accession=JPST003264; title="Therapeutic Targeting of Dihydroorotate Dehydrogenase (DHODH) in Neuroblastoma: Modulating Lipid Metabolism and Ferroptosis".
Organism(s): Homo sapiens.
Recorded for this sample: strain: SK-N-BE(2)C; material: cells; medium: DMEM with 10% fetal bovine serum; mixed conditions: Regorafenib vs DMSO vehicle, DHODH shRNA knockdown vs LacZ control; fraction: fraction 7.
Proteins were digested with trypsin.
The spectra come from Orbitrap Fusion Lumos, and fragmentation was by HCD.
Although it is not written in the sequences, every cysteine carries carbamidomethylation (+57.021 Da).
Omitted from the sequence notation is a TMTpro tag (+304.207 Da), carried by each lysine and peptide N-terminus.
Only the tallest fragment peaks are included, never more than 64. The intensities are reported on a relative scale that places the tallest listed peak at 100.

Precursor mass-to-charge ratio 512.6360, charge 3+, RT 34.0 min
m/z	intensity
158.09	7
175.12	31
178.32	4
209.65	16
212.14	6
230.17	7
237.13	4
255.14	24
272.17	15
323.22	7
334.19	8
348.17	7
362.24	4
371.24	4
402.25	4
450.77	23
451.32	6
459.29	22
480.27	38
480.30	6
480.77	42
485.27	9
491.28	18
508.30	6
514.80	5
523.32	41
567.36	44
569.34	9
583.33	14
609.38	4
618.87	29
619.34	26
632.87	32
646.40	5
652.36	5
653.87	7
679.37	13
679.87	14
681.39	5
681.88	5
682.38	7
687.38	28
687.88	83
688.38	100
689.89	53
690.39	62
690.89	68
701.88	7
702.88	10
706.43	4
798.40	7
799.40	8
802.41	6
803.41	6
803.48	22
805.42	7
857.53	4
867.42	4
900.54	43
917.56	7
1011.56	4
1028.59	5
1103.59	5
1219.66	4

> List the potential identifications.
GEQPPRPVVPR, 99%

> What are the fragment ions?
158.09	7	y1-NH3
175.12	31	y1
178.32	4	n/a
209.65	16	n/a
212.14	6	n/a
230.17	7	n/a
237.13	4	n/a
255.14	24	y2-NH3
272.17	15	y2
323.22	7	n/a
334.19	8	n/a
348.17	7	n/a
362.24	4	b1
371.24	4	y3
402.25	4	y7-NH3++
450.77	23	y8-NH3++
451.32	6	n/a
459.29	22	y8++
480.27	38	n/a
480.30	6	n/a
480.77	42	n/a
485.27	9	b6++
491.28	18	b2
508.30	6	n/a
514.80	5	y9-NH3++
523.32	41	y9++
567.36	44	y5
569.34	9	n/a
583.33	14	b8++
609.38	4	n/a
618.87	29	n/a
619.34	26	b3
632.87	32	b9++
646.40	5	int PPRPVV
652.36	5	n/a
653.87	7	n/a
679.37	13	n/a
679.87	14	n/a
681.39	5	b10++
681.88	5	n/a
682.38	7	n/a
687.38	28	n/a
687.88	83	n/a
688.38	100	n/a
689.89	53	n/a
690.39	62	n/a
690.89	68	n/a
701.88	7	n/a
702.88	10	n/a
706.43	4	y6-NH3
798.40	7	n/a
799.40	8	n/a
802.41	6	n/a
803.41	6	n/a
803.48	22	y7-NH3
805.42	7	n/a
857.53	4	n/a
867.42	4	n/a
900.54	43	y8-NH3
917.56	7	y8
1011.56	4	n/a
1028.59	5	y9-NH3
1103.59	5	n/a
1219.66	4	n/a